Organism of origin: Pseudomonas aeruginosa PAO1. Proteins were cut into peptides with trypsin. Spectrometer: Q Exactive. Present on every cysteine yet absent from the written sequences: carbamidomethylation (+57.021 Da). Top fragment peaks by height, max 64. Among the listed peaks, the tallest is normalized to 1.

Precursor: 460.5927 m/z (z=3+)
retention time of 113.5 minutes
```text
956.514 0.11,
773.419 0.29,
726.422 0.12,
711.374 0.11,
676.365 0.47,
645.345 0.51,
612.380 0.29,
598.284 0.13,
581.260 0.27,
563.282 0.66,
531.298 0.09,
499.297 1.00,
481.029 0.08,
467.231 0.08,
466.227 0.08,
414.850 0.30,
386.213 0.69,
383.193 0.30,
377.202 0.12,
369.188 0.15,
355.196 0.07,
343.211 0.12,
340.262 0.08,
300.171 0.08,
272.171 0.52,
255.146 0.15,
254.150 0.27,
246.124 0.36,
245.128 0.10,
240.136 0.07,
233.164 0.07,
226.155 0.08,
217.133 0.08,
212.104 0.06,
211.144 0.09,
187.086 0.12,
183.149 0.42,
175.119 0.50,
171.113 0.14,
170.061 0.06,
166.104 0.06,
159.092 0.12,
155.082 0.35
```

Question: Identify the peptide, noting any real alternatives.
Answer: AVPGVETNLLNPR
Conf.: 99%

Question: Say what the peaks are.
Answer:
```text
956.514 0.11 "y8",
773.419 0.29 "?",
726.422 0.12 "y6",
711.374 0.11 "?",
676.365 0.47 "?",
645.345 0.51 "?",
612.380 0.29 "y5",
598.284 0.13 "int(PGVETN)",
581.260 0.27 "?",
563.282 0.66 "?",
531.298 0.09 "?",
499.297 1.00 "y4",
481.029 0.08 "?",
467.231 0.08 "?",
466.227 0.08 "?",
414.850 0.30 "?",
386.213 0.69 "y3",
383.193 0.30 "int(PGVE)",
377.202 0.12 "?",
369.188 0.15 "y3-NH3",
355.196 0.07 "?",
343.211 0.12 "?",
340.262 0.08 "?",
300.171 0.08 "?",
272.171 0.52 "y2",
255.146 0.15 "y2-NH3",
254.150 0.27 "int(VPG)",
246.124 0.36 "?",
245.128 0.10 "?",
240.136 0.07 "?",
233.164 0.07 "?",
226.155 0.08 "?",
217.133 0.08 "?",
212.104 0.06 "?",
211.144 0.09 "?",
187.086 0.12 "?",
183.149 0.42 "?",
175.119 0.50 "y1",
171.113 0.14 "b2",
170.061 0.06 "?",
166.104 0.06 "?",
159.092 0.12 "?",
155.082 0.35 "?"
```
Probable co-eluting peptide: FPIWTEK/2 at m/z 460.75, with 245.128 (b2), 377.202 (y3), 563.282 (y4), 676.365 (y5), 773.419 (y6)